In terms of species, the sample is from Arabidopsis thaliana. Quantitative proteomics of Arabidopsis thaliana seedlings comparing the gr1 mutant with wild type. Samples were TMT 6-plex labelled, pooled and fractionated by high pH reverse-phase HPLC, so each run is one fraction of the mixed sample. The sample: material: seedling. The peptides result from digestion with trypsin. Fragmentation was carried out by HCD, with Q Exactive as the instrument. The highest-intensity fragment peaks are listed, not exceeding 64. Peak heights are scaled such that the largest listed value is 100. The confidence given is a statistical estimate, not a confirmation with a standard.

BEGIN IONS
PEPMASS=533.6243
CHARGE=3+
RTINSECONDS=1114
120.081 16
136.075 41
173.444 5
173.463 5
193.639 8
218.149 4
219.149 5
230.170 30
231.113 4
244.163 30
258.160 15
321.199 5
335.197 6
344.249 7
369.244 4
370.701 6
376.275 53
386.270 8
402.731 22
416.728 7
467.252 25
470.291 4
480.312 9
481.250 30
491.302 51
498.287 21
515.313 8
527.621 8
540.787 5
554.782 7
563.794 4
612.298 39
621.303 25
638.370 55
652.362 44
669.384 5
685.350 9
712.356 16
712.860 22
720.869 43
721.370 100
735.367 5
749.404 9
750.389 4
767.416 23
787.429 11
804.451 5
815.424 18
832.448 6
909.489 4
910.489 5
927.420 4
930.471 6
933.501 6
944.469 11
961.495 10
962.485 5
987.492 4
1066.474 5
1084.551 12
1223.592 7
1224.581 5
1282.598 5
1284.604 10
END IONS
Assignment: (tmt)-REPGYEFDK(tmt) (high, 99%)
Identified fragments: 638.370 -> y3; 376.275 -> y1; 491.302 -> y2; 652.362 -> b4-17; 136.075 -> imm(Y); 612.298 -> b8^2; 230.170 -> cleaved tag; 481.250 -> b6^2; 767.416 -> y4; 498.287 -> b2-17; 815.424 -> b5-17; 120.081 -> imm(F); 258.160 -> b2^2; 1084.551 -> y7; 944.469 -> b6-17; 961.495 -> b6; 749.404 -> y4-18; 515.313 -> b2; 193.639 -> b1^2; 527.621 -> precursor-18^3; 386.270 -> b1; 416.728 -> b5^2; 554.782 -> b7^2; 1223.592 -> b8; 930.471 -> y5; 335.197 -> b4^2; 933.501 -> a6; 832.448 -> b5; 804.451 -> a5; 669.384 -> b4; 987.492 -> y6; 750.389 -> y4-17